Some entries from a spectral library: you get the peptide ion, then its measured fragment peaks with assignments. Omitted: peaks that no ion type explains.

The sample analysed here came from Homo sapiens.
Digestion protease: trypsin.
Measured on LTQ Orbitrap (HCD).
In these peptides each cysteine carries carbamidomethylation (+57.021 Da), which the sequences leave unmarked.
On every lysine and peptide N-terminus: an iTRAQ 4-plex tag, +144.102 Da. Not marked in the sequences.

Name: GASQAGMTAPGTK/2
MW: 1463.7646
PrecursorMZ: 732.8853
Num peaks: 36
155.0816 13 PG internal
174.1399 104 a1+
202.1347 134 b1+
245.1767 65 a2+
273.1716 80 b2+
291.2184 191 y1+
332.2086 53 a3+
342.1929 171 b3-H2O+
360.2033 56 b3+
374.2553 38 y2-H2O+
392.2662 135 y2+
431.2782 13 y3-H2O+
449.2875 103 y3+
460.2672 83 a4+
470.2515 177 b4-H2O+
488.2619 340 b4+
528.3297 67 y4-H2O+
531.3044 26 a5+
541.2886 19 b5-H2O+
546.3401 999 y4+
559.2989 144 b5+
599.3671 18 y5-H2O+
616.3206 151 b6+
617.3776 150 y5+
718.4255 80 y6+
719.3655 28 a7+
723.8879 64 p-H2O++
724.3846 77 p-NH3++
747.3610 67 b7+
830.3989 27 b8-H2O+
848.4086 23 b8+
849.4667 10 y7+
901.4351 20 b9-H2O+
906.4868 31 y8+
919.4464 24 b9+
977.5259 16 y9+
Certainty: very strong

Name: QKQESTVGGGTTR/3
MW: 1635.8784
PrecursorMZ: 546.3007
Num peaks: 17
112.0864 77 Imm-R-NH3
145.1084 195 cleaved tag
158.0919 174 y1-NH3+
175.1188 454 y1+
337.2159 152 b3++
401.7369 553 b4++
436.2479 259 b5-H2O++
445.2527 333 b5++
474.2295 225 y5-NH3+
486.7704 379 b6-H2O++
491.2574 203 y5+
495.7765 161 b6++
531.2557 100 y6-NH3+
540.6287 172 p-NH3+++
548.2784 999 y6+
647.3499 240 y7+
835.4272 101 y9+
Certainty: very strong

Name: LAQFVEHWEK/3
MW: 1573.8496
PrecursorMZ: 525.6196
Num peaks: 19
110.0712 505 Imm-H
120.0807 260 Imm-F
145.1082 248 cleaved tag
159.0909 59 Imm-W
230.1987 45 a1+
258.1938 71 b1+
274.1884 41 y1-NH3+
291.2147 999 y1+
372.2016 67 y4++
402.2467 321 y2-H2O+
420.2565 269 y2+
457.2894 252 b3+
485.2656 80 b7++
576.3620 94 a4+
604.3582 194 b4+
606.3364 458 y3+
703.4263 121 b5+
743.3972 60 y4+
832.4686 102 b6+
Certainty: very strong

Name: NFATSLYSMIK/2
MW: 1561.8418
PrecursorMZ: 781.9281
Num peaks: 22
120.0807 552 Imm-F
136.0753 47 Imm-Y
145.1085 341 cleaved tag
259.1526 168 b1+
274.1875 54 y1-NH3+
291.2147 999 y1+
378.2257 81 a2+
404.2994 444 y2+
406.2204 208 b2+
449.2632 37 a3+
477.2585 261 b3+
535.3414 162 y3+
560.2946 193 b4-H2O+
578.3064 53 b4+
622.3729 257 y4+
647.3275 103 b5-H2O+
665.3416 62 b5+
760.4098 155 b6-H2O+
772.9264 33 p-H2O++
773.4210 43 p-NH3++
773.9233 52 p-NH3++ isotope
785.4404 163 y5+
Certainty: very strong